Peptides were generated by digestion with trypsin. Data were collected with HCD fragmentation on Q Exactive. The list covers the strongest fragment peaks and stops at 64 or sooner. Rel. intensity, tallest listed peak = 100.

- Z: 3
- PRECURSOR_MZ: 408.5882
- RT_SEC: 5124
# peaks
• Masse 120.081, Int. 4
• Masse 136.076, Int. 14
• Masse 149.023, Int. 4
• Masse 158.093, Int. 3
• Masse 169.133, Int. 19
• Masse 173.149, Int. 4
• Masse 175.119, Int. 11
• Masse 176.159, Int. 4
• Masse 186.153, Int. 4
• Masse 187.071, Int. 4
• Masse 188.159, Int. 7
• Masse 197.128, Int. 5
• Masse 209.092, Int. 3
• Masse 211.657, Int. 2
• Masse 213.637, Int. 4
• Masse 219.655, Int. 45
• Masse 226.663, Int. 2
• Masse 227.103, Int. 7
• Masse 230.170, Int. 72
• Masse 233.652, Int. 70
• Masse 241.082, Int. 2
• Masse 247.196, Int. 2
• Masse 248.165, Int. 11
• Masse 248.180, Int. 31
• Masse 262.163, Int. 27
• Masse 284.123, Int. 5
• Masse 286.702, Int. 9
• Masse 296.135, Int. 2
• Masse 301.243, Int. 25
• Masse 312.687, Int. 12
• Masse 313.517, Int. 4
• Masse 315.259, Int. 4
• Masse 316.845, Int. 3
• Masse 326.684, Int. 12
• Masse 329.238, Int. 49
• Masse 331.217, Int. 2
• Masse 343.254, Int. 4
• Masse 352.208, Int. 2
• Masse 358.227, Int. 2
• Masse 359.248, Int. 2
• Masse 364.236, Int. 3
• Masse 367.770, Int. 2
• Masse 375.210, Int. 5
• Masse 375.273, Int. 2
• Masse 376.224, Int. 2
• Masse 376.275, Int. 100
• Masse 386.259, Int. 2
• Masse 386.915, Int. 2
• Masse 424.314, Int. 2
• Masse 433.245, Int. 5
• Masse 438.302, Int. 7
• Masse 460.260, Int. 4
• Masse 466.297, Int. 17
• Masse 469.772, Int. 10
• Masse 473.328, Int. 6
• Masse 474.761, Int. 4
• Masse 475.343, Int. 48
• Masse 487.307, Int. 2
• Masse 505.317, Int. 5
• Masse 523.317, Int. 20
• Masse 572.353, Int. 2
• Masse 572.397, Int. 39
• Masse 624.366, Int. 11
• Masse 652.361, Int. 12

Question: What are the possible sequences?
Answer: [TMT6plex]-VHGEPVK[TMT6plex] [very high]

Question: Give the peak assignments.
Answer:
  169.133 int PV-CO
  187.071 int GE
  197.128 int PV
  209.092 int EP-H2O
  227.103 int EP
  230.170 cleaved tag
  233.652 b2++
  262.163 b3++
  284.123 int GEP
  286.702 y3++
  301.243 a1
  326.684 b4++
  329.238 b1
  359.248 y1-NH3
  375.210 b5++
  376.275 y1
  438.302 a2
  466.297 b2
  475.343 y2
  523.317 b3
  572.397 y3
  624.366 a4
  652.361 b4

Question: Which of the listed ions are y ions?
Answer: y1, y2 and y3.

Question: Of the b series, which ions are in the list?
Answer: b1, b2, b3, b4 and b5.